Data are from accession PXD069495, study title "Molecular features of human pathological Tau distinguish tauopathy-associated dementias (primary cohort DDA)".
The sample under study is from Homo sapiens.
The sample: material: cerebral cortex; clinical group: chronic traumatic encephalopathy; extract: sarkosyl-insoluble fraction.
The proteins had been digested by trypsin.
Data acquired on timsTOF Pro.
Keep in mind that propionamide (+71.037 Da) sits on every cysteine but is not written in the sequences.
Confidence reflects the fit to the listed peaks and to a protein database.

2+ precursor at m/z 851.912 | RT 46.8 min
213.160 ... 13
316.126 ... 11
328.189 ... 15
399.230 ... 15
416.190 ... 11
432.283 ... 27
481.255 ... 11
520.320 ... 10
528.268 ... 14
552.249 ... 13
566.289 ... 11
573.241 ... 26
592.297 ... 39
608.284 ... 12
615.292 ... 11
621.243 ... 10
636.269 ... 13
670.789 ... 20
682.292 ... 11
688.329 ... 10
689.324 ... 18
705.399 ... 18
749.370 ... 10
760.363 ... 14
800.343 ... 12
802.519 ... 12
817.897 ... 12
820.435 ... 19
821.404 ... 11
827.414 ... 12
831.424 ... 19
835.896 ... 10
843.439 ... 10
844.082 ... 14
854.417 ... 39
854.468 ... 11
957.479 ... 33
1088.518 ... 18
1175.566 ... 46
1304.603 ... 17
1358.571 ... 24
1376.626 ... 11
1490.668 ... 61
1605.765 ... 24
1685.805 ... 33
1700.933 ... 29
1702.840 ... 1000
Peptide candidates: {"VLDAESMHDCVSVVK": "99%"}
Modifications: only the fixed ones | Monoisotopic mass: 1701.8066 Da | Explained intensity: 20% | Backbone bonds with an ion: 10 of 14 | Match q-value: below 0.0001 | Organism: Homo sapiens | Measured neutral mass: 1701.809 Da | Order taken from the database: V1-L2, C10-V11, V13-K15
Assignments:
b2 213.160
b3 328.189
b4 399.230
y4 432.283
b5 528.268
b6 615.292
b11^2+ 636.269
b12-H2O^2+ 670.789
y12^2+ 688.329
y6 705.399
y7 820.435
y8 957.479
y9 1088.518
y10 1175.566
y11 1304.603
b12 1358.571
y13 1490.668